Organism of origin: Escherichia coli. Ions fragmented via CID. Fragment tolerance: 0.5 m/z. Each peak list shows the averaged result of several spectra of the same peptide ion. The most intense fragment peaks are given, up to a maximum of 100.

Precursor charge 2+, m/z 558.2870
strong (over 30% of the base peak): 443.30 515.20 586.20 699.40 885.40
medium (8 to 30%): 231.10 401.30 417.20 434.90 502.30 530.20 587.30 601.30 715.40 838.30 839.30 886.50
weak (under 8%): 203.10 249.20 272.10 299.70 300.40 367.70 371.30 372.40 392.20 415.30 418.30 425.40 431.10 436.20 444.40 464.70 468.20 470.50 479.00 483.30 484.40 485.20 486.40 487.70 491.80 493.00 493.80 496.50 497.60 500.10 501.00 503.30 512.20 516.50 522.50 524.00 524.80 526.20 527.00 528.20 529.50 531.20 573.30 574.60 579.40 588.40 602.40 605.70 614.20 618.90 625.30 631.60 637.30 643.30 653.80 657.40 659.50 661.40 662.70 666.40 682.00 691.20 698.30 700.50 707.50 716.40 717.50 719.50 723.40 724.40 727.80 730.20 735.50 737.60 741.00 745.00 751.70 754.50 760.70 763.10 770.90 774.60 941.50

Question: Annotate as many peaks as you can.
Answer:
  586.20 y5
  885.40 y7
  443.30 y7^2
  515.20 y4
  699.40 y6
  530.20 b4
  601.30 b5
  401.30 y3
  417.20 b3
  587.30 y5 iso1
  886.50 y7 iso1
  715.40 b6
  502.30 a4
  231.10 b2
  531.20 b4 iso1
  700.50 y6 iso1
  203.10 a2
  698.30 b6-NH3
  602.40 b5 iso1
  716.40 b6 iso1
  418.30 b3 iso1
  941.50 b8

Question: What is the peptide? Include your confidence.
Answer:
#1 MVWLANPER (99%)

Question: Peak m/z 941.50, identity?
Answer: Assignment for m/z 941.50: b8, i.e. the first 8 residues (MVWLANPE), charge 1+.

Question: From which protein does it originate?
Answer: L-glyceraldehyde 3-phosphate reductase (gpr, Q46851), residues 1 to 9.